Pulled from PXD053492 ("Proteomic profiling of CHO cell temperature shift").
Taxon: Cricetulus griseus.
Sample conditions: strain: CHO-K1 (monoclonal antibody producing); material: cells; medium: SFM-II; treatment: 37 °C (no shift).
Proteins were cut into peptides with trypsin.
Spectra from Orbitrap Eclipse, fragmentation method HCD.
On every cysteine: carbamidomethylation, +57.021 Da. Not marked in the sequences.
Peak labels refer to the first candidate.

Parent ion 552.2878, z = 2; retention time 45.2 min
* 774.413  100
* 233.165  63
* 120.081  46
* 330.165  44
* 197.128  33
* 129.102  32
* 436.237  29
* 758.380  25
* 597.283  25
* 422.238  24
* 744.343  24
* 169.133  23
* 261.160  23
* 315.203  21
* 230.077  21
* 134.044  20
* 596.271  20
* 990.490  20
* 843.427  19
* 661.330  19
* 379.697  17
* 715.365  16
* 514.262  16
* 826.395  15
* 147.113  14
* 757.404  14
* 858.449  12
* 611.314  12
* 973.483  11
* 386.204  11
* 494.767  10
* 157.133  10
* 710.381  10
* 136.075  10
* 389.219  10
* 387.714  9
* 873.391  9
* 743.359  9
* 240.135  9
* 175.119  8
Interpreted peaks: 120.08 [F immonium], 134.04 [y1], 169.13 [int PV-CO], 197.13 [int PV], 233.17 [a2], 261.16 [b2], 330.17 [y3], 386.20 [int KGEA], 387.71 [b7++], 389.22 [b3], 436.24 [b8++], 715.37 [y7], 774.41 [b7], 826.40 [y8-NH3], 843.43 [y8], 990.49 [y9]
Ranked matches:
#1 IFQKGEAPVD | 0.99
PTMs: none | Cleavages seen: 6 of 9